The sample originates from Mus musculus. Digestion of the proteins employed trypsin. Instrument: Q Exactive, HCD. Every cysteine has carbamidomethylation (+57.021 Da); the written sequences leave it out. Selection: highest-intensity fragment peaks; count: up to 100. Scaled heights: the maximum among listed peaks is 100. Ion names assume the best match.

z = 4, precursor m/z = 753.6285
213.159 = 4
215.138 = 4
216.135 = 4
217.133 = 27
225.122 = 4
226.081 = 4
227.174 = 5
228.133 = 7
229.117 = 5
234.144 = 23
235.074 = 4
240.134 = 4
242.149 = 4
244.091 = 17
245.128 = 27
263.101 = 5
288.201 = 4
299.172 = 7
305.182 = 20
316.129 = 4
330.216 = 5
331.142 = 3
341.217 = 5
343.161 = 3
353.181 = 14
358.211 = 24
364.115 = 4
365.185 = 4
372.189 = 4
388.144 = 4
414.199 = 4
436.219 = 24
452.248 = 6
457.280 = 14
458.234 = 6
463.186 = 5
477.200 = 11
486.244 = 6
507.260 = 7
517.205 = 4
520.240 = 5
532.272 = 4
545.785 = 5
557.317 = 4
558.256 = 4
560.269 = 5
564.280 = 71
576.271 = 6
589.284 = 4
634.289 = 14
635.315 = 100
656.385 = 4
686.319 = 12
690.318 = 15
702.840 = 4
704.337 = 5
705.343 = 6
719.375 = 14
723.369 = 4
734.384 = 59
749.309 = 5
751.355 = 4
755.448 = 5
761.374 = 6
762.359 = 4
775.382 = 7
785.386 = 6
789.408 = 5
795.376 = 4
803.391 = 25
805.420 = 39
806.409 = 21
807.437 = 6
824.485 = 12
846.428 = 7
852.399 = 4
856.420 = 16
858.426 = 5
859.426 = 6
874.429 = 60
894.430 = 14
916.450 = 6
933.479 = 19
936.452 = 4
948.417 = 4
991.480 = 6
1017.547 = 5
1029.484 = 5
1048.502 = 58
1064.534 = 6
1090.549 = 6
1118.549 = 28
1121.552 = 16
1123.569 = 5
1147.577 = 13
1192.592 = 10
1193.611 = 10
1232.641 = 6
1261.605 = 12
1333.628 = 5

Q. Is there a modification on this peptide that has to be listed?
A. Yes. Present: oxidation on M3.

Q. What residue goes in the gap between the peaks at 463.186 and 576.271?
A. Delta = 113.085; match: leucine or isoleucine (L/I) (residue mass 113.084).

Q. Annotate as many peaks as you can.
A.
635.315 → y7
564.280 → y6
874.429 → b9
734.384 → y8
1048.502 → y11
805.420 → y9
1118.549 → b11
245.128 → y5-18^2+
803.391 → b8
436.219 → y4
358.211 → PFI internal
234.144 → y2
305.182 → y3
933.479 → y10
244.091 → DQ internal
856.420 → b9-18
690.318 → b7
457.280 → PFIV internal
719.375 → PFIVFD internal
1147.577 → y12
1261.605 → y13
477.200 → SM[Oxidation]EL internal
507.260 → y5
299.172 → QAV internal
228.133 → LGG internal
1090.549 → a11
785.386 → b8-18
916.450 → y10-17
458.234 → y10-18^2+
576.271 → b5
263.101 → FD internal
463.186 → b4
341.217 → LGGL internal
242.149 → GLA internal
372.189 → SANV internal
414.199 → VDQA internal
388.144 → DSAN internal
216.135 → y2-18
213.159 → IV internal
235.074 → SM[Oxidation] internal
364.115 → SM[Oxidation]E internal
558.256 → b5-18
316.129 → b3-18
343.161 → VDQ internal
331.142 → AGAM internal

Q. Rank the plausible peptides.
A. VSM[Oxidation]ELGGLAPFIVFDSANVDQAVAGAMASK 0.99

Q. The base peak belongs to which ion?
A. m/z 635.315 is due to y7, that is, the last 7 residues (AGAMASK), charge 1+.

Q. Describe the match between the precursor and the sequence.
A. The theoretical m/z is 753.6268, which gives an error of +2.3 ppm.

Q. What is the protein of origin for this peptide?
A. Succinate-semialdehyde dehydrogenase, mitochondrial (Aldh5a1, Q8BWF0), residues 291 to 320.